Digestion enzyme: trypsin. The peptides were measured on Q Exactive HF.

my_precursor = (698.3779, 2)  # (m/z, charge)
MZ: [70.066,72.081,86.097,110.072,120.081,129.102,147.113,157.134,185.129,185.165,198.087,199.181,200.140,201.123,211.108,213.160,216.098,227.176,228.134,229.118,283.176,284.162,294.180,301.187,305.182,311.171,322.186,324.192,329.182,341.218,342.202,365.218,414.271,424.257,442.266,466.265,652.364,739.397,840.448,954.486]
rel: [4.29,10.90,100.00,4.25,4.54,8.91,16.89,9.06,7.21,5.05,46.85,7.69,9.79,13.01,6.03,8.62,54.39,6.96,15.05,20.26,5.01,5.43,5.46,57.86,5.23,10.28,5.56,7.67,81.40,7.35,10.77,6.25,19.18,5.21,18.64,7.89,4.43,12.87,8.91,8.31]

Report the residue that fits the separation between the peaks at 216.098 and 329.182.
Spacing 113.084 -> leucine or isoleucine (L/I), residue mass 113.084.

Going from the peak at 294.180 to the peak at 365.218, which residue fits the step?
Observed 71.038, residue mass 71.037, matched to alanine (A).

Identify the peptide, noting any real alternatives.
GSAIINTSSVTAFK 0.99

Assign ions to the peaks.
147.11  y1
294.18  y2
365.22  y3
466.27  y4
652.36  y6
739.40  y7
840.45  y8
954.49  y9
216.10  b3
329.18  b4
442.27  b5
129.10  y1-H2O
198.09  b3-H2O
311.17  b4-H2O
424.26  b5-H2O
301.19  a4
414.27  a5
157.13  internal AI-CO
185.13  internal AI
199.18  internal II-CO
200.14  internal IN-CO
201.12  internal VT
227.18  internal II
228.13  internal IN
341.22  internal IIN
72.08  V immonium
86.10  L/I immonium
120.08  F immonium